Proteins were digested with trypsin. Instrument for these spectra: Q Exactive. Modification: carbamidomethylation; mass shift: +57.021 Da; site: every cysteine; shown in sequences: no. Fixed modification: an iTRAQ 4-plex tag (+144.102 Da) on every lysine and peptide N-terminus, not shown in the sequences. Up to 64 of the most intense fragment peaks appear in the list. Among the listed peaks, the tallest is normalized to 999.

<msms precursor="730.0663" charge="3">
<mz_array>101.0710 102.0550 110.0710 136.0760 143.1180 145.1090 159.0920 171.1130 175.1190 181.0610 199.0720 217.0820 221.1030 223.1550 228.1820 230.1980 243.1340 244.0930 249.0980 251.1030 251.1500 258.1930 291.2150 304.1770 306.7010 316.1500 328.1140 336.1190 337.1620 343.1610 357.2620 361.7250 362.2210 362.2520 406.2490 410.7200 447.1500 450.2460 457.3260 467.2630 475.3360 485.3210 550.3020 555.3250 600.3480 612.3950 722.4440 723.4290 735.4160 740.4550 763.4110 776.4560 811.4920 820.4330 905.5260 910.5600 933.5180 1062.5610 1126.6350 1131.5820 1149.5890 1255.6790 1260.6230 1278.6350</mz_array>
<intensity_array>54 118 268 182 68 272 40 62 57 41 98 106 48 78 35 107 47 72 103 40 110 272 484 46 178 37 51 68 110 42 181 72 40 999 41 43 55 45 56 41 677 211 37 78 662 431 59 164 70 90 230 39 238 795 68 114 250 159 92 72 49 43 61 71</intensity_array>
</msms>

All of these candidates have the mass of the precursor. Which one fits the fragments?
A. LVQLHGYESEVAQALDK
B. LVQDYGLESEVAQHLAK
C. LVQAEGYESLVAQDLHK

B fits best. Matches among the b and y ions: 5 for A, 21 for B and 4 for C.

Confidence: high
What each peak is: 101.0710 imm(Q), 102.0550 imm(E), 110.0710 imm(H), 136.0760 imm(Y), 143.1180 internal-GL-CO, 145.1090 tag ion, 171.1130 internal-GL, 199.0720 internal-ES-H2O, 217.0820 internal-ES, 223.1550 internal-HL-CO, 230.1980 a1, 243.1340 internal-LE, 244.0930 internal-QD, 251.1500 internal-HL, 258.1930 b1, 291.2150 y1, 306.7010 y4 2+, 316.1500 internal-SEV, 336.1190 internal-DYG, 337.1620 internal-AQH, 343.1610 internal-VQD, 357.2620 b2, 362.2210 y5-NH3 2+, 362.2520 y2, 406.2490 y6 2+, 450.2460 internal-AQHL, 457.3260 a3, 475.3360 y3, 485.3210 b3, 600.3480 b4, 612.3950 y4, 723.4290 y5-NH3, 735.4160 a5, 740.4550 y5, 763.4110 b5, 811.4920 y6, 820.4330 b6, 905.5260 a7, 910.5600 y7, 933.5180 b7, 1062.5610 b8, 1126.6350 y9, 1131.5820 b9-H2O, 1149.5890 b9, 1255.6790 y10, 1260.6230 b10-H2O, 1278.6350 b10